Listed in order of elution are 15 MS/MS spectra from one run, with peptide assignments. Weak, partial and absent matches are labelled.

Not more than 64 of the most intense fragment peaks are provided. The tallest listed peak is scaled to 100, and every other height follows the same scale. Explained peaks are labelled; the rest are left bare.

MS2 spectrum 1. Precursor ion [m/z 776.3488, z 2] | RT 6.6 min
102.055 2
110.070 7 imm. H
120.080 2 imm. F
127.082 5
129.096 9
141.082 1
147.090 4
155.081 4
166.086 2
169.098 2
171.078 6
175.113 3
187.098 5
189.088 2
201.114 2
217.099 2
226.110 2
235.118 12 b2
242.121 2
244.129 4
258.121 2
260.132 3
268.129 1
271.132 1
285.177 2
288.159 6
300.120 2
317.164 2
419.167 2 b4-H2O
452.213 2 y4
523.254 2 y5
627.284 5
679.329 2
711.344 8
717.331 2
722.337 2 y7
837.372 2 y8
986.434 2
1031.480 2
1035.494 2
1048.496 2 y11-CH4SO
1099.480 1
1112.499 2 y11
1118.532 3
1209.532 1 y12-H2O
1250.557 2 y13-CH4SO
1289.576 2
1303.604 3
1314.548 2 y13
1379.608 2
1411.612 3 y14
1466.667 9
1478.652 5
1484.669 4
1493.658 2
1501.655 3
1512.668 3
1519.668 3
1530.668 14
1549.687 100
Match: HPSDFGADAQAAM[+15.9949]SK isolated at M+3
Certainty: probable, 85%
Molecular formula: C64H97N19O24S
Bond coverage: 7 of 14
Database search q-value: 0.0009
Residues whose order the peaks leave open: S3-D4, F5-A7, A9-Q10, A12-K15

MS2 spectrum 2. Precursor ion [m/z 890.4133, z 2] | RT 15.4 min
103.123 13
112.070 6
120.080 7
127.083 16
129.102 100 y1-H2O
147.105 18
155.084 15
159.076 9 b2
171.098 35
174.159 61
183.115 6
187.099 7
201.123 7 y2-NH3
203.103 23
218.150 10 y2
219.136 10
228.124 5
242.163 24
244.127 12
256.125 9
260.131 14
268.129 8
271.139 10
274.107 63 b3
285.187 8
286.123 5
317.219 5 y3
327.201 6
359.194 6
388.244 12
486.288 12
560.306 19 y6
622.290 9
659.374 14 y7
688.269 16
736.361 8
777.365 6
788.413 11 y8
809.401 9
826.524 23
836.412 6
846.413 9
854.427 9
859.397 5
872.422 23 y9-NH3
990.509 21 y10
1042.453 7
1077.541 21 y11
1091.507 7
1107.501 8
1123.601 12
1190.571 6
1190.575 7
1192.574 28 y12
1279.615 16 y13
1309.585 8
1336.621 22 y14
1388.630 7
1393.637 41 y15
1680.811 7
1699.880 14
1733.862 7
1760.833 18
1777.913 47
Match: TGDLGGSN[+0.9840]STTEVGDAVAK
Certainty: confident, 99%
Molecular formula: C71H118N20O33
Bond coverage: 13 of 18
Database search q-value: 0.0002
Residues whose order the peaks leave open: T1-G2, G14-A16, A18-K19

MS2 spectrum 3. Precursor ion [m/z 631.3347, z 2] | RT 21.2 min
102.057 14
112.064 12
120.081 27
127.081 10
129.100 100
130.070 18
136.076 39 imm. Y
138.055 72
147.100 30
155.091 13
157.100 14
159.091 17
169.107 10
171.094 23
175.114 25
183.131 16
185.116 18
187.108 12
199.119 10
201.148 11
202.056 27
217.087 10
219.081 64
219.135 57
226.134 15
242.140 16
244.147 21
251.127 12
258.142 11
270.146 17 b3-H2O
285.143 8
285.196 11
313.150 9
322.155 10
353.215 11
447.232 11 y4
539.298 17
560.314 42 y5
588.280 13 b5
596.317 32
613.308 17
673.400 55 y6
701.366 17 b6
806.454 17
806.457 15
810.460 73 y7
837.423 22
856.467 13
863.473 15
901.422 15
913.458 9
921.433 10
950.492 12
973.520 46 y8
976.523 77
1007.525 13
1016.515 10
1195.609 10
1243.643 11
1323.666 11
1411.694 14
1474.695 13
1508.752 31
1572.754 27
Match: SSIYHLLANSR isolated at M+1
Certainty: probable, 90%
Molecular formula: C55H89N17O17
Bond coverage: 5 of 10
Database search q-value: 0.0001
Residues whose order the peaks leave open: S1-I3, A8-R11

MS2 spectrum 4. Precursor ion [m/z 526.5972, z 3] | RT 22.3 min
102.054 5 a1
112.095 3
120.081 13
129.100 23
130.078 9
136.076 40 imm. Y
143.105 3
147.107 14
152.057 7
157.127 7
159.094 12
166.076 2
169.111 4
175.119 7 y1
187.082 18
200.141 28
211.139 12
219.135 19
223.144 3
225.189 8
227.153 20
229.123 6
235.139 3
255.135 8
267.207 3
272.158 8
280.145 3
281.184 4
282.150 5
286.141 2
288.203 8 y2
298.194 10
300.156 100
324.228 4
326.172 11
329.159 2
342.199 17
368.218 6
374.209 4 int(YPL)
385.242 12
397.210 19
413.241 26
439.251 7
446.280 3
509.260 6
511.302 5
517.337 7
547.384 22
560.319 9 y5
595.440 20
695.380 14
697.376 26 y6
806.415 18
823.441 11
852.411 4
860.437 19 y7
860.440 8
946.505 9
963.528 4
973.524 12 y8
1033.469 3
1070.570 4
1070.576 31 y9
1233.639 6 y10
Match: EDVYPLYHNASLR isolated at M+1
Certainty: confident, 99%
Molecular formula: C71H105N19O22
Bond coverage: 8 of 12
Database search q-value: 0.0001
Residues whose order the peaks leave open: E1-V3, N9-S11

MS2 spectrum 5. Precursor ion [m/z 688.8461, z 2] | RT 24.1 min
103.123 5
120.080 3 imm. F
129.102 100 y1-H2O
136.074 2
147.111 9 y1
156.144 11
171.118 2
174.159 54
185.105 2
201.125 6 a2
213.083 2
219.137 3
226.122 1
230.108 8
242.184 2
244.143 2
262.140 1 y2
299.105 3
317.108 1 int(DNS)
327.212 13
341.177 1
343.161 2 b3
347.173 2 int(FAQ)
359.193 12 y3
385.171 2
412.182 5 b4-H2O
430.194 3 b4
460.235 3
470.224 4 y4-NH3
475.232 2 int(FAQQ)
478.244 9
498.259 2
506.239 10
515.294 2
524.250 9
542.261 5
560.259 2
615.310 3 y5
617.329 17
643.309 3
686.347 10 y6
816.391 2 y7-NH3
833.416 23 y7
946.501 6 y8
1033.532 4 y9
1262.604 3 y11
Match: LDNSLFAQQPDK isolated at M+1
Certainty: confident, 99%
Molecular formula: C60H94N16O21
Bond coverage: 9 of 11
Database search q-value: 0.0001
Residues whose order the peaks leave open: D2-N3

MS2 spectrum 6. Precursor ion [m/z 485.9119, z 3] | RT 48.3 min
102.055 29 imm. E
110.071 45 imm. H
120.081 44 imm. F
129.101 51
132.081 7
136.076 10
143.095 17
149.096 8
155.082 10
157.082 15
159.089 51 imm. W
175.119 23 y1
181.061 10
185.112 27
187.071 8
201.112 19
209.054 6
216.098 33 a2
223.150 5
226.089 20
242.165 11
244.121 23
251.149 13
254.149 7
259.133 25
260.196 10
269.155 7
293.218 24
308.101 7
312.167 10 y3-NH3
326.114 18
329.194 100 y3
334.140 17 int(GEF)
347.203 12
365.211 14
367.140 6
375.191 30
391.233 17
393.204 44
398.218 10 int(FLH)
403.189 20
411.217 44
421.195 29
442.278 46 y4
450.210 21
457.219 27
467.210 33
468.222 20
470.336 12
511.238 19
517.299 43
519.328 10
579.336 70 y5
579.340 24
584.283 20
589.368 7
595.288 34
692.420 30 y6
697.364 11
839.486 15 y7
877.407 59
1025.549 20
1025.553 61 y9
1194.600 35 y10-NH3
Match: NEWGEFLHIPGR isolated at M+1
Certainty: confident, 99%
Molecular formula: C67H95N19O18
Bond coverage: 7 of 11
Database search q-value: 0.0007
Residues whose order the peaks leave open: N1-W3, G4-E5, P10-G11

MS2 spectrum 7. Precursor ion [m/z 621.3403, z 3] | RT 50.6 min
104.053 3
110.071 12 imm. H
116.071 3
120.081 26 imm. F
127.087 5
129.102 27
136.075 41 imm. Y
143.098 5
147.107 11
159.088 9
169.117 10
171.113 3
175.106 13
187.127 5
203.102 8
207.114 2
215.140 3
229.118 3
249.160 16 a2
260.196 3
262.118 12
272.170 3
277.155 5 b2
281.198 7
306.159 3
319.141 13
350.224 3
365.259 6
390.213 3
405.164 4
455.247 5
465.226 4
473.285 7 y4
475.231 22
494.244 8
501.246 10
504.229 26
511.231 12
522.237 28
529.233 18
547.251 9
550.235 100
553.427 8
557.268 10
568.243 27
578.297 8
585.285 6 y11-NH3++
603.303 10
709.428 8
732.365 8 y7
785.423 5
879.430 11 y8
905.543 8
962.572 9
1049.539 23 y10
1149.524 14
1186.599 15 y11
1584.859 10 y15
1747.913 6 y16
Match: IYALITHGIFSGDALNR isolated at M+1
Certainty: likely, 80%

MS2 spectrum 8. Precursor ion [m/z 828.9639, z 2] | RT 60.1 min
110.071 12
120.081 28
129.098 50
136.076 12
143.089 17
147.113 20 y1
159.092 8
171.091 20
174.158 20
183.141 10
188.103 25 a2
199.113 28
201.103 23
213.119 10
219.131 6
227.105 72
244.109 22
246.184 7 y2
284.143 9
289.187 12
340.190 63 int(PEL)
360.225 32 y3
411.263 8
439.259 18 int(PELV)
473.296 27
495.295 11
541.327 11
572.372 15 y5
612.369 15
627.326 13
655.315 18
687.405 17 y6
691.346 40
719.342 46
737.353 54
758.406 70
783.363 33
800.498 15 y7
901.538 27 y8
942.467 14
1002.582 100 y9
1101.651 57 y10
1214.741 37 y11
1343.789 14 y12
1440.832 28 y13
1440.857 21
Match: NTPELVTTLDVLNVK isolated at M+1
Certainty: confident, 98%
Molecular formula: C73H126N18O25
Bond coverage: 12 of 14
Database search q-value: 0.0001
Residues whose order the peaks leave open: N1-T2, V11-L12

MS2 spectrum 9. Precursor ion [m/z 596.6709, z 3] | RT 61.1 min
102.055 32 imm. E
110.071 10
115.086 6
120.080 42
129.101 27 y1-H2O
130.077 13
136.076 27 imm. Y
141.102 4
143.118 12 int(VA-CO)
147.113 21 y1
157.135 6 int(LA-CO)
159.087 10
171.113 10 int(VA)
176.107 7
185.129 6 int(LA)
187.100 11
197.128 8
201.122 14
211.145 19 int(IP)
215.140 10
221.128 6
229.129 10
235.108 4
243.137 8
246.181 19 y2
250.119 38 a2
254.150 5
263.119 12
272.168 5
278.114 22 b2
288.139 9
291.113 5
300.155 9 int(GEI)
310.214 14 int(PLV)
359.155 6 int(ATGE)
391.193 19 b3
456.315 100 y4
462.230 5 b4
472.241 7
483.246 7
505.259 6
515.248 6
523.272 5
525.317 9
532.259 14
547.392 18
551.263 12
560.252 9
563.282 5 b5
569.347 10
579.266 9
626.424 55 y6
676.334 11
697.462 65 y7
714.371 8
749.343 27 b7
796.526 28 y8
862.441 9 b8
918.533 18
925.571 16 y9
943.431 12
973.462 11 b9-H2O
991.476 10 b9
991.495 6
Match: NYLATGEIEVAGIPLVK isolated at M+1
Certainty: confident, 99%
Molecular formula: C82H135N19O25
Bond coverage: 12 of 16
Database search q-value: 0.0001
Residues whose order the peaks leave open: N1-Y2, G6-E7, G12-I13, P14-L15

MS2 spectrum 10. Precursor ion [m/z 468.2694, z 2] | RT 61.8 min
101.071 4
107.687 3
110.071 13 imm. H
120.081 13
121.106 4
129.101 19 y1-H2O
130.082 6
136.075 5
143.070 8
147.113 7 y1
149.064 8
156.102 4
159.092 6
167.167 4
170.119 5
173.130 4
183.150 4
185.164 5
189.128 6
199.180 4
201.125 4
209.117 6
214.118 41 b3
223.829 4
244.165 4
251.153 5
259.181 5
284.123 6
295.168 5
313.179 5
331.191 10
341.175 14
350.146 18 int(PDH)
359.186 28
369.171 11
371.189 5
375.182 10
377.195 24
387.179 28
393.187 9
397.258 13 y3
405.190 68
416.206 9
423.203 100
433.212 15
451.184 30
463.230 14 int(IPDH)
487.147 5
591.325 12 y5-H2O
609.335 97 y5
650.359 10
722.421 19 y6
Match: GGVIPDHLK
Certainty: probable, 95%
Molecular formula: C42H70N12O12
Bond coverage: 4 of 8
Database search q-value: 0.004
Residues whose order the peaks leave open: G1-V3, P5-D6, H7-L8

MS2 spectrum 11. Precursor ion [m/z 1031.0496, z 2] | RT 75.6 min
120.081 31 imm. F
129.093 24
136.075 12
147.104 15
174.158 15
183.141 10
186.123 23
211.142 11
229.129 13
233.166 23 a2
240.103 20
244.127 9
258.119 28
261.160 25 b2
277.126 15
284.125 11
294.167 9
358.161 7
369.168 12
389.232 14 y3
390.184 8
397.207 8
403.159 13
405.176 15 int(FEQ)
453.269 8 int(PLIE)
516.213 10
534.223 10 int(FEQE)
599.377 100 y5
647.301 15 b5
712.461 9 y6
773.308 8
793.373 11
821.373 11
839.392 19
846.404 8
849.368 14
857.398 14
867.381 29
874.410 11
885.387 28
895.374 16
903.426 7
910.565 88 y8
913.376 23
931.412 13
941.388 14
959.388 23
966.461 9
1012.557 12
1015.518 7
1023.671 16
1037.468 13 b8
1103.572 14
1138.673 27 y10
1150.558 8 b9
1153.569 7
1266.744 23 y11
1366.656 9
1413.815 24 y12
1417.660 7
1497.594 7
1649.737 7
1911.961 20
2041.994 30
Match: IFEQEFQDLPTLPLIEK isolated at M+1
Certainty: confident, 99%
Molecular formula: C97H150N20O29
Bond coverage: 9 of 16
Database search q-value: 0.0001
Residues whose order the peaks leave open: I1-F2, E3-E5, P10-T11, P13-L14, I15-K17

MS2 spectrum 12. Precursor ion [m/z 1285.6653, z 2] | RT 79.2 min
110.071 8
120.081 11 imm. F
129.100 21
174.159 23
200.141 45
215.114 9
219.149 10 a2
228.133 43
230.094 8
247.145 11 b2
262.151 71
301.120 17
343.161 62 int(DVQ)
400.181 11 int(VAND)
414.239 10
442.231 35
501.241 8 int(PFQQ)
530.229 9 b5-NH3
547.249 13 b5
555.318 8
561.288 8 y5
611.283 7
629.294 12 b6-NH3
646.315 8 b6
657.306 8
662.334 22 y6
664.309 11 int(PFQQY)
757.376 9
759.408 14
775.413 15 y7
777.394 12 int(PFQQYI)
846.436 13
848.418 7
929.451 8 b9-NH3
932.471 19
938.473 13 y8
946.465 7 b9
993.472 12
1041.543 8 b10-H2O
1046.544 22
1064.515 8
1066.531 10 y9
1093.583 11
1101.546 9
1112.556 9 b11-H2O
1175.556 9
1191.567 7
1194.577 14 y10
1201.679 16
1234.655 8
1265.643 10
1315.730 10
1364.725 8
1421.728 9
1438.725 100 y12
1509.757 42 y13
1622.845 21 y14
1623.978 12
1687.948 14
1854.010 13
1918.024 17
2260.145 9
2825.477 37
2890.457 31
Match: FVANDVQTALAPFQQYITDAEVK isolated at M+2
Certainty: probable, 90%
Molecular formula: C117H178N28O37
Bond coverage: 12 of 22
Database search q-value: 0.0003
Residues whose order the peaks leave open: F1-V2, A3-D5, Q7-A9, P12-F13, D19-K23

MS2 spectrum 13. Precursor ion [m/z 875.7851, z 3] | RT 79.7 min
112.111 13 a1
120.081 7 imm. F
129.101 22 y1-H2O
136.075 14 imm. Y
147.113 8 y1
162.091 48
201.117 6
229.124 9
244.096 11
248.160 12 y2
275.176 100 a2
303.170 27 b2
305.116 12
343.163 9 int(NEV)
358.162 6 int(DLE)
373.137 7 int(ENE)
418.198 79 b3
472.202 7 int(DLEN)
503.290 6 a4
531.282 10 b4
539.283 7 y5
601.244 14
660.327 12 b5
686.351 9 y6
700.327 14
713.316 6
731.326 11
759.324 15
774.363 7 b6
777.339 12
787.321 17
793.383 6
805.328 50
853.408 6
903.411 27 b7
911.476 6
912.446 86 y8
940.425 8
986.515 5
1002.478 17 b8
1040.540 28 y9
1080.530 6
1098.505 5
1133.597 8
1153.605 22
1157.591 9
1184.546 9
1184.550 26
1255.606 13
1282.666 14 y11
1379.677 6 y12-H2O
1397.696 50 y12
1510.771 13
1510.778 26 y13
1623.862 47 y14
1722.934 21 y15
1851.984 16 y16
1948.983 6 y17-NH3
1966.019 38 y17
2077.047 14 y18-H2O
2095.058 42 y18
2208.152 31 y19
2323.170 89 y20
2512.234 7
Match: [+26.0157]-IYDLENEVLIDELKPEFAGYTK
Certainty: probable, 85%
Bond coverage: 16 of 21
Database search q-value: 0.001
Residues whose order the peaks leave open: I1-Y2, E12-L13, P15-E16, A18-Y20

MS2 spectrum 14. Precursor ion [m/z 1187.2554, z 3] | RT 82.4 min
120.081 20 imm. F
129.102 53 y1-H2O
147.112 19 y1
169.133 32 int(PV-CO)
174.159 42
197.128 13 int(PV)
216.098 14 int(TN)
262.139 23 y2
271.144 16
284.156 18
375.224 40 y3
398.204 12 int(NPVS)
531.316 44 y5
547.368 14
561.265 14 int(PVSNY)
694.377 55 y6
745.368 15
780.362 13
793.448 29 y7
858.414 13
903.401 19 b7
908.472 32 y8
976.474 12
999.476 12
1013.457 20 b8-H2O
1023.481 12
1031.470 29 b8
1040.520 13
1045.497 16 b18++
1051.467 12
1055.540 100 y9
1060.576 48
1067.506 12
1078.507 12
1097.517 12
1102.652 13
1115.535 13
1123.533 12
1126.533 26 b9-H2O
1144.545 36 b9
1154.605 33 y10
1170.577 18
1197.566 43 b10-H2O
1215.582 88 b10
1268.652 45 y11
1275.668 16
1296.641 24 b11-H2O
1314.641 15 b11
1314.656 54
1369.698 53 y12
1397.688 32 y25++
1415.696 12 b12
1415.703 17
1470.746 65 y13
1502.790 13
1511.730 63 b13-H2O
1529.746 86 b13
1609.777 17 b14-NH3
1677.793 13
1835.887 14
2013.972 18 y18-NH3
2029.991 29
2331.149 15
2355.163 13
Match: EN[+0.9840]LFFNHQLAVTNPVSNYTTNVFDVYGVIDK
Certainty: likely, 65%
Could also be: ENLFFN[+0.9840]HQLAVTNPVSNYTTNVFDVYGVIDK, unlikely, 25%

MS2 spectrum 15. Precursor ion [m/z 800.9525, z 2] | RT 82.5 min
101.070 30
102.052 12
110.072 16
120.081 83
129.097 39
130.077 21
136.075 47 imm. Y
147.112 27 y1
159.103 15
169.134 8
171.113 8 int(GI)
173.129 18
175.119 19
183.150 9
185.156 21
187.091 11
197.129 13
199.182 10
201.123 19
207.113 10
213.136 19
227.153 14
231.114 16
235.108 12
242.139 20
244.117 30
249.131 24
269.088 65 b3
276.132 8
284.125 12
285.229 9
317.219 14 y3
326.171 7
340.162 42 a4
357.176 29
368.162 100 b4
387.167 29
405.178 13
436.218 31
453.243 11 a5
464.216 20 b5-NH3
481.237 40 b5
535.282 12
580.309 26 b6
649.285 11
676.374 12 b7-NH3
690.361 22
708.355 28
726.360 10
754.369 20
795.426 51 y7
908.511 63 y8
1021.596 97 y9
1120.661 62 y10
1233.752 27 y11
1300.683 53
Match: D[-18.0106]GNVLVILTDVYGIK
Certainty: probable, 85%
Molecular formula: C74H121N17O22
Bond coverage: 8 of 14
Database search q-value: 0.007
Residues whose order the peaks leave open: D1-N3, T9-Y12, G13-I14

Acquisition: Digestion protease: trypsin.